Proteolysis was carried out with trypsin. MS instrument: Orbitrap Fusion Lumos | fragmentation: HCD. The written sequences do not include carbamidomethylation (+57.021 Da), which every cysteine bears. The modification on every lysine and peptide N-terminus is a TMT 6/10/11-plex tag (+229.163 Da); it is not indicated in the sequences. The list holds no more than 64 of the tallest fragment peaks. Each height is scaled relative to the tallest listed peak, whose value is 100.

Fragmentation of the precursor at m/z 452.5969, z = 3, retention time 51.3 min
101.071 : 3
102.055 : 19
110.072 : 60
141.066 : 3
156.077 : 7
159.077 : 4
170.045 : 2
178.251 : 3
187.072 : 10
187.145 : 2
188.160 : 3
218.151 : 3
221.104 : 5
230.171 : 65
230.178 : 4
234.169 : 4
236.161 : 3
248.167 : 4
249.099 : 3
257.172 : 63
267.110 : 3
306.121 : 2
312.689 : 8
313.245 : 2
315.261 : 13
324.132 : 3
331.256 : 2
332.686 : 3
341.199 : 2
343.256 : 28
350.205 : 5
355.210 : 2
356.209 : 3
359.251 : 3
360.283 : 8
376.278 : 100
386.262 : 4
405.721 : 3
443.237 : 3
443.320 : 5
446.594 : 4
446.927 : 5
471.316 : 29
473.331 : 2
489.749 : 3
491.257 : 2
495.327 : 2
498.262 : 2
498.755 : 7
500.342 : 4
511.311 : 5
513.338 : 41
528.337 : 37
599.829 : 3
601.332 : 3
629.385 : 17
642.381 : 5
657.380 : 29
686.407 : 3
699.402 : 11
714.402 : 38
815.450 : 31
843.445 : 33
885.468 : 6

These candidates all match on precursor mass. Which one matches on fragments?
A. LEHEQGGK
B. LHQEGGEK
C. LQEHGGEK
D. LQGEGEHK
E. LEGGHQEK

Candidate D.

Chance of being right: 99%
Fragment annotation: 376.278 y1 | 230.171 whole tag | 257.172 y2²⁺ | 110.072 H immonium | 513.338 y2 | 714.402 b5 | 528.337 b3 | 843.445 b6 | 815.450 a6 | 471.316 b2 | 657.380 b4 | 343.256 b1 | 102.055 E immonium | 629.385 a4 | 315.261 a1 | 699.402 y4 | 187.072 int. GE | 312.689 y3-H2O²⁺ | 498.755 y7-NH3²⁺ | 885.468 y6 | 350.205 y4²⁺ | 511.311 b3-NH3 | 446.927 parent-H2O³⁺ isotope | 642.381 y3 | 443.320 a2 | 500.342 a3 | 446.594 parent-H2O³⁺ | 159.077 int. GE-CO | 249.099 int. EH-H2O | 686.407 a5 | 443.237 y6²⁺ | 101.071 Q immonium | 405.721 y5-H2O²⁺ | 267.110 int. EH | 324.132 int. GEH | 359.251 y1-NH3 | 495.327 y2-H2O | 498.262 y7-H2O²⁺ | 341.199 y4-H2O²⁺ | 306.121 int. GEH-H2O